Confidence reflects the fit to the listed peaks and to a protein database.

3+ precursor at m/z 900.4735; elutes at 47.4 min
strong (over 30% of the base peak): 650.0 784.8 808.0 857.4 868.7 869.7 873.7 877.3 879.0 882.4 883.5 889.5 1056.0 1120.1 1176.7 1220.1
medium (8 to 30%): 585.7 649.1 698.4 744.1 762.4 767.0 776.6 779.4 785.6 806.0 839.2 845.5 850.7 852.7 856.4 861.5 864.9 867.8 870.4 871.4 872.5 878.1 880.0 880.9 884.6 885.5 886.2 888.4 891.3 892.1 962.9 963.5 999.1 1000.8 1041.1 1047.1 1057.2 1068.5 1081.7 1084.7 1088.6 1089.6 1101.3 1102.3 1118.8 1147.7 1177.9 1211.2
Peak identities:
| m/z | ion |
|---|---|
| 650.0 | b6++ |
| 698.4 | b7++ +P |
| 806.0 | b9++ +QS |
| 1056.0 | b14++ |
| 1120.1 | b15++ +Q |
| 1220.1 | b17++ +LS |
| 872.5 | y8-H2O |
| 1176.7 | y11 or b16++ |
Likeliest peptide: (tmt)-K(tmt)YEYQQPQSQADSVQLSLE
Conf.: near certain, 99%
Modifications: a TMT 6/10/11-plex tag on the N-terminus and a TMT 6/10/11-plex tag on K1
Molecular formula: C113[13C]8H189N27[15N]2O40
Calculated mass: 2698.3856 Da
Precursor mass error: +4.8 ppm
Explained intensity: 20%
Cleavages seen: 6 of 18
Protein: Small integral membrane protein 19 (Smim19, Q80ZU4)
Observed mass: 2698.399 Da
Residues the ladder does not order: K1-Q6, Q8-S9, Q10-V14, L16-S17, L18-E19

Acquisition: Source species: Mus musculus. Proteolysis was carried out with trypsin. Acquired on LTQ Orbitrap Velos with CID. Fragment tolerance: 0.5 m/z.